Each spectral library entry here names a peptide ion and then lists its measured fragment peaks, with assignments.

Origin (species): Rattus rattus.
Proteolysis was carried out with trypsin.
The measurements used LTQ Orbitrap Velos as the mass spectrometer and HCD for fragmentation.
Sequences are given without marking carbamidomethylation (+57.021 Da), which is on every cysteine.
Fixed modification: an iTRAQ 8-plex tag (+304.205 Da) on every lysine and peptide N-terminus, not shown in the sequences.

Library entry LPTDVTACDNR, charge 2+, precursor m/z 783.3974
• 127.6115	6
• 127.7230	3
• 139.0867	8
• 141.0938	15
• 143.1009	15
• 145.1016	17
• 147.1092	15
• 149.1164	7
• 157.0973	3
• 158.0924	4 (y1-NH3)
• 159.1038	4
• 161.1106	4
• 163.1111	4
• 171.1128	2 (int. PT-CO)
• 175.1190	15 (y1)
• 199.1074	2 (int. PT)
• 201.1841	13
• 203.1836	9
• 205.1902	5
• 219.1942	6
• 221.1942	4
• 255.1090	4
• 272.1355	18 (y2-NH3)
• 276.0646	2 (int. CD)
• 289.1618	82 (y2)
• 296.1241	5 (int. PTD-H2O)
• 304.2254	27
• 305.2085	22 (tag ion)
• 314.1348	13 (int. PTD)
• 385.2079	5
• 387.1588	2 (y3-NH3)
• 390.2981	30 (a1)
• 404.1883	4 (y3)
• 413.2027	6 (int. PTDV)
• 417.2903	3
• 418.2933	100 (b1)
• 429.0885	3
• 444.6801	2
• 444.7622	7
• 445.1200	27
• 496.2392	4
• 514.2488	3 (int. PTDVT)
• 530.1654	3
• 547.1912	4 (y4-NH3)
• 564.2194	5 (y4)
• 567.2780	3
• 585.2869	3 (int. PTDVTA)
• 635.2564	8 (y5)
• 719.2768	3 (y6-NH3)
• 731.4214	5 (b4)
• 736.3049	12 (y6)
• 817.3622	2 (y7-H2O)
• 818.3500	3 (y7-NH3)
• 835.3729	46 (y7)
• 860.3438	2
• 950.3994	8 (y8)
• 1051.4476	7 (y9)
• 1057.4922	3
• 1104.4763	6
• 1130.4897	7 (y10-H2O)
• 1131.4816	10 (y10-NH3)
• 1148.4990	86 (y10)
• 1244.5708	2
• 1261.5859	19
ID confidence: 99%

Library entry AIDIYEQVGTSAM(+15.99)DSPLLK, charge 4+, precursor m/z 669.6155
• 101.0710	4 (imm(Q))
• 102.0549	7 (imm(E))
• 136.0757	38 (imm(Y))
• 183.1493	11 (int. PL-CO)
• 201.1843	4
• 211.1442	8 (int. PL)
• 219.1945	7
• 221.1943	4
• 240.0980	11 (int. EQ-H2O)
• 258.1086	11 (int. EQ)
• 263.0699	7 (int. M(+15.99)D)
• 282.7032	8 (y2++)
• 293.1132	20 (int. YE)
• 299.1355	4
• 305.2083	5 (tag ion)
• 350.1019	5 (int. M(+15.99)DS)
• 359.2245	15
• 376.2470	10 (b1)
• 387.7713	48 (y4++)
• 421.1721	13 (int. YEQ)
• 440.7560	30
• 445.1200	20
• 446.1707	5
• 450.3135	5
• 451.3149	100 (y1)
• 464.1806	4
• 489.3304	16 (b2)
• 505.2769	34
• 508.1711	5
• 513.7899	5
• 561.1957	6
• 562.3177	4 (y7++)
• 563.3984	4
• 564.3983	74 (y2)
• 569.3071	10
• 579.2068	4
• 597.8378	4 (y8++)
• 604.3571	44 (b3)
• 618.8408	19
• 630.2180	7
• 648.2291	12
• 666.2393	10
• 677.4826	15 (y3)
• 711.3843	12 (y11-H2O++)
• 716.4379	4
• 717.4421	95 (b4)
• 720.3880	12 (y11++)
• 767.9056	4
• 769.9218	9 (y12++)
• 773.5339	4
• 774.5361	86 (y4)
• 824.9446	3 (y13-H2O++)
• 858.3650	4
• 861.5679	15 (y5)
• 876.3723	4
• 880.5057	53 (b5)
• 890.5305	4
• 933.4459	10
• 942.4517	8
• 976.5948	16 (y6)
• 1009.5475	29 (b6)
• 1123.6301	7 (y7)
• 1137.6058	39 (b7)
• 1236.6746	11 (b8)
ID confidence: 99%